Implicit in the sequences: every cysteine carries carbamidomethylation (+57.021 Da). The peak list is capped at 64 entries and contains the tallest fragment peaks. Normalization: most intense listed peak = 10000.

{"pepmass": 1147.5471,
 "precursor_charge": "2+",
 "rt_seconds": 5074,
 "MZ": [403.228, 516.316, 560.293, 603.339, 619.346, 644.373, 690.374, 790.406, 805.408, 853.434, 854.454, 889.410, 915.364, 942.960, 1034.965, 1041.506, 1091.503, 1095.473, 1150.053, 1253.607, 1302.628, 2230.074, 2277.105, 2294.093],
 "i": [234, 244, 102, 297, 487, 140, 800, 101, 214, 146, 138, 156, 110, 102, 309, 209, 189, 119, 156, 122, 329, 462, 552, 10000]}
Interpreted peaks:
- 403.228: y3 +VER
- 516.316: y4 +L
- 603.339: y5 +S
- 853.434: y7 +YS
- 1041.506: y9 +GM
- 619.346: b6
- 690.374: b7 +A
- 805.408: b8 +D
- 1253.607: b12
- 2294.093: parent
Candidate: LLSGFTADTSM(ox)LGMYSSLVER
Reliability: 90%
Modified residues: oxidation on M11; Precursor mass error: -7.6 ppm; Share of listed intensity explained: 81%; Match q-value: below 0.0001; Protein match: LOW QUALITY PROTEIN: alpha-2-macroglobulin-like (LOC113115112, A0A6P6QY62); Location: 1361-1381; Residues the ladder does not order: L1-T6, T9-L12, G13-M14, Y15-S16, V19-R21

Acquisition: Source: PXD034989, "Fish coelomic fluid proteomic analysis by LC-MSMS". Digestion of the proteins employed trypsin. Source instrument: timsTOF Pro.